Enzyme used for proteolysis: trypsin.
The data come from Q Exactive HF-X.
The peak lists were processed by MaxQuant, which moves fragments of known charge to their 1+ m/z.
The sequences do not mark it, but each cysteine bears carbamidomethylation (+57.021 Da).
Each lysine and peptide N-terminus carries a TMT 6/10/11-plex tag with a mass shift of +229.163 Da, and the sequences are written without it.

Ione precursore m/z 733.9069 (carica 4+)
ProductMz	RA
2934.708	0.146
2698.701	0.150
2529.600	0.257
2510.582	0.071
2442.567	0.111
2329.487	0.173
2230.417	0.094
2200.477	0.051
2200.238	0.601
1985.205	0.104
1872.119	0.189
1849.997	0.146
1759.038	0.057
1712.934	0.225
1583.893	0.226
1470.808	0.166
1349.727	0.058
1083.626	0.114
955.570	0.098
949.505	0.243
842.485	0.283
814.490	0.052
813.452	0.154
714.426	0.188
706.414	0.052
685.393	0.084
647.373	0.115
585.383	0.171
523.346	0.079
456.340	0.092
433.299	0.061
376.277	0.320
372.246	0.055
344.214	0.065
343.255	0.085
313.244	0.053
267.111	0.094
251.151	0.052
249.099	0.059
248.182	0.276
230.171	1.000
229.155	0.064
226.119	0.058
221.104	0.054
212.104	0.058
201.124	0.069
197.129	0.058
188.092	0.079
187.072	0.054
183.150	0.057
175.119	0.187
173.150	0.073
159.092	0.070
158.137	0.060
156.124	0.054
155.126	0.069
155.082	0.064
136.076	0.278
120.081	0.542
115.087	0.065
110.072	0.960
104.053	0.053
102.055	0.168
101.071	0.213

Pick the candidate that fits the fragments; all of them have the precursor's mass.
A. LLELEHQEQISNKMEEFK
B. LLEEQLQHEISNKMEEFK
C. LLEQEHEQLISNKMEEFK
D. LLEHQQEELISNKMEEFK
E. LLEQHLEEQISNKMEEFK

Pick B, LLEEQLQHEISNKMEEFK.

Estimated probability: 0.99
Ion assignments: y1 (376.277), y2 (523.346), y8 (1470.808), y9 (1583.893), y10 (1712.934), y11 (1849.997), b1 (343.255), b2 (456.340), b3 (585.383), b4 (714.426), b5 (842.485), b6 (955.570), b7 (1083.626), b9 (1349.727), a5 (814.490), immonium Q (101.071), immonium E (102.055), immonium M (104.053), immonium H (110.072), immonium F (120.081), intact tag (230.171)